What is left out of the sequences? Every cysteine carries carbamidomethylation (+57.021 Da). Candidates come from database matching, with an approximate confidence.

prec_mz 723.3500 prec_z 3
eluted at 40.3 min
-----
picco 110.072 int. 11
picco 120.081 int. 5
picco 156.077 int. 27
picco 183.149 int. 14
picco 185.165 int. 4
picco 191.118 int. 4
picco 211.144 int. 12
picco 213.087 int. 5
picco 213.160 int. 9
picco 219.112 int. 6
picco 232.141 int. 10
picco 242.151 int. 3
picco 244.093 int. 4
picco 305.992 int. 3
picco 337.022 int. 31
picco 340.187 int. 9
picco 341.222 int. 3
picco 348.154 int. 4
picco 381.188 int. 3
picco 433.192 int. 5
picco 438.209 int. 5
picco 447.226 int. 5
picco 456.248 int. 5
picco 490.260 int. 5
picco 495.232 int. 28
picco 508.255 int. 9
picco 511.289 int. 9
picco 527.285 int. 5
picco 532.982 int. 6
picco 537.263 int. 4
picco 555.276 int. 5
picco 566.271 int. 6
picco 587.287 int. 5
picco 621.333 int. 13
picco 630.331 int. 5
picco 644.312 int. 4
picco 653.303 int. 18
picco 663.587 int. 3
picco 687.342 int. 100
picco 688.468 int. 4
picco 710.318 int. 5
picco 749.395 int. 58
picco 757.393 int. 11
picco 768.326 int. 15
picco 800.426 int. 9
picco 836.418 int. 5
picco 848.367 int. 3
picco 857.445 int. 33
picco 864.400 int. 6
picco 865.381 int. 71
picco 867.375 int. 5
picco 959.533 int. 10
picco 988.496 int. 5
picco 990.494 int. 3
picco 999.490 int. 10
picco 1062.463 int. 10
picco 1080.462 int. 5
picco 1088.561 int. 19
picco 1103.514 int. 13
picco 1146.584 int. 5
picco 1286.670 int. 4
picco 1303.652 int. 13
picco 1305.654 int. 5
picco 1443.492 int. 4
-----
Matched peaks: [(110.072, "Imm-H"), (156.077, "y1"), (183.149, "int. PL-CO"), (211.144, "int. PL"), (213.087, "int. PN[Deamidated]"), (242.151, "int. LQ"), (244.093, "int. EGG"), (340.187, "int. PLE"), (381.188, "y4"), (433.192, "y10^2"), (438.209, "y5"), (495.232, "y6"), (508.255, "b5"), (555.276, "int. PLEGGT"), (566.271, "y7"), (621.333, "b6"), (653.303, "y8"), (710.318, "y16^2"), (749.395, "b7"), (768.326, "y9"), (848.367, "y10-NH3"), (865.381, "y10"), (959.533, "b9"), (1062.463, "y13-H2O"), (1080.462, "y13"), (1088.561, "b10"), (1303.652, "b13")]
Peptide candidates:
  GAELHLQPLEGGTPN[Deamidated]SAGGPGAH (confidence 0.99)
Modifications: deamidation on N15; Calculated mass: 2167.0294 Da; Source protein: A disintegrin and metalloproteinase with thrombospondin motifs 4 (ADAMTS4, O75173); Species: Homo sapiens; Observed mass: 2167.028 Da

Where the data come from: This sample is of Homo sapiens origin. The experiment used HCD for fragmentation.